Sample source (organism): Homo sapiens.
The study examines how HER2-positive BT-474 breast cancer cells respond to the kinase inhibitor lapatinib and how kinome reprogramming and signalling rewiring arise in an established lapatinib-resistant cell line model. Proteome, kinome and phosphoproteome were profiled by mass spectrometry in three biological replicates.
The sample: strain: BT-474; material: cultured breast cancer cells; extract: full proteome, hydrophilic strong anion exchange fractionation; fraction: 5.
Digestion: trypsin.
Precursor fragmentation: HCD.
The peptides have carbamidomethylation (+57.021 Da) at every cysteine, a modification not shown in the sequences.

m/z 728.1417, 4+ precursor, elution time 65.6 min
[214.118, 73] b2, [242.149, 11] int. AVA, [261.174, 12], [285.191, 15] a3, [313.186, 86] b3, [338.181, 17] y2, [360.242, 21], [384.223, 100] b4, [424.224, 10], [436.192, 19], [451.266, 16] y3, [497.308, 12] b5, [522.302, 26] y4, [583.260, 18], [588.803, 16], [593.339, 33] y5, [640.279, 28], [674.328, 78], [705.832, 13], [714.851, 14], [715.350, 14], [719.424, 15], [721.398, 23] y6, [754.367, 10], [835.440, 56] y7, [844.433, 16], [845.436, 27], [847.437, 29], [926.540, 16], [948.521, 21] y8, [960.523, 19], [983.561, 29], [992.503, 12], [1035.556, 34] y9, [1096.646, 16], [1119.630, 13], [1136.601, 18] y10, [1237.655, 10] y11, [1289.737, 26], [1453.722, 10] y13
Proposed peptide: (carb)-VAVAIPNRPPDAVLTDTTSLNQAALYR
How sure: 99%
Competing matches: nothing close
Molecular formula: C127H209N37O41
Calculated mass: 2908.5407 Da
Matched intensity: 54%
Source protein: Peroxisomal multifunctional enzyme type 2 (HSD17B4, P51659)
Location: 480-506
Neutral mass: 2908.538 Da